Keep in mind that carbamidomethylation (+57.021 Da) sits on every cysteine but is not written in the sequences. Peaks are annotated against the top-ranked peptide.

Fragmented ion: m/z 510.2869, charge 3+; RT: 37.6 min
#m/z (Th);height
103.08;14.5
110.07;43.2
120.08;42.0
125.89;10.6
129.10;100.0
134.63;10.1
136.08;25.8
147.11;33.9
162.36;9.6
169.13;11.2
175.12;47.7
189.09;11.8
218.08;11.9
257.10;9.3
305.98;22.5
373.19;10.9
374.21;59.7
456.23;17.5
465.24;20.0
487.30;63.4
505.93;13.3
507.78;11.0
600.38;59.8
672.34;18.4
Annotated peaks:
y1: 175.12
y3: 374.21
y4: 487.30
y5: 600.38
b8++: 465.24
b8-H2O++: 456.23
a2: 189.09
Best hit: DTARLDKELLAQR - 0.90
Mods: none
Chemical formula: C64H113N21O22
Theoretical neutral mass: 1527.8369 Da
Error: +1.3 ppm
Intensity explained: 41%
Cleavages seen: 4 of 12
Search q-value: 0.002
Organism: Homo sapiens
Precursor neutral mass: 1527.839 Da

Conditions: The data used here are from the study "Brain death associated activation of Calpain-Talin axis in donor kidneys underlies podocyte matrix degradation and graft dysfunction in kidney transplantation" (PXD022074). The analysed material came from Homo sapiens. The sample: run type: fraction series; material: kidney cortex biopsy, pooled; fraction: gel slice 06. For digestion, trypsin was used. Acquisition instrument: Q Exactive HF.